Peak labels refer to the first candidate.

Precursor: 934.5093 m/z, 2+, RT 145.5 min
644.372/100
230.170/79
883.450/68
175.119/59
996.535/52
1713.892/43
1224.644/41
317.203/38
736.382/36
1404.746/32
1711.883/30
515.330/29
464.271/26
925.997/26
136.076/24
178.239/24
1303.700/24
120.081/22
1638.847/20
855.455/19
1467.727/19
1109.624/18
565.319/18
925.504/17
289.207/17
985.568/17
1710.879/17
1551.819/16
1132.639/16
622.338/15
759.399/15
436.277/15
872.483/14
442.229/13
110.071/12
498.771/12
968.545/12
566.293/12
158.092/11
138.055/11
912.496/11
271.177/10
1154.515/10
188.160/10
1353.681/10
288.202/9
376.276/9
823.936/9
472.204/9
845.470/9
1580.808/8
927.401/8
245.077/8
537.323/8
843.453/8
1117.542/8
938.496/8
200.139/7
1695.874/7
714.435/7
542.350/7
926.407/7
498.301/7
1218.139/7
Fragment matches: 175.119 = y1 +R, 288.202 = y2 +L, 515.330 = y4 +NI, 644.372 = y5 +E, 759.399 = y6 +D, 872.483 = y7 +I, 985.568 = y8 +I, 1132.639 = y9 +F, 1303.700 = y11 +GN, 1404.746 = y12 +T, 1551.819 = y13 +F, 317.203 = b1 +(tmt)-S, 464.271 = b2 +F, 565.319 = b3 +T, 622.338 = b4 +G, 736.382 = b5 +N, 883.450 = b6 +F, 996.535 = b7 +I, 1109.624 = b8 +I, 1224.644 = b9 +D, 1353.681 = b10 +E, 1467.727 = b11 +N, 1580.808 = b12 +I, 158.092 = y1-NH3, 271.177 = y2-NH3, 498.301 = y4-NH3, 855.455 = y7-NH3, 968.545 = y8-NH3, 289.207 = a1, 436.277 = a2, 537.323 = a3, 925.504 = prec-H2O++, 925.997 = prec-NH3++, 245.077 = int. DE, 472.204 = int. IDEN, 120.081 = immonium F, 230.170 = cleaved tag
Peptide: (tmt)-SFTGNFIIDENILR (99%)
Chemical formula: C82[13C]4H135N20[15N]O25 | Theoretical neutral mass: 1867.0043 Da | Mass error: -0.1 ppm | Bonds covered: 13 of 13 | From protein: Hydroxysteroid dehydrogenase-like protein 2 (HSDL2, A0ABI7WWQ2) | Protein positions: 239-252 | Protein's organism: Felis catus

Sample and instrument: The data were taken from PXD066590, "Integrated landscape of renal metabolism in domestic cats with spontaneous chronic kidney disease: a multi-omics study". In terms of species, the sample is from Felis catus. The sample: material: kidney medulla. Proteins were proteolysed with trypsin. Instrument of acquisition: Orbitrap Fusion Lumos.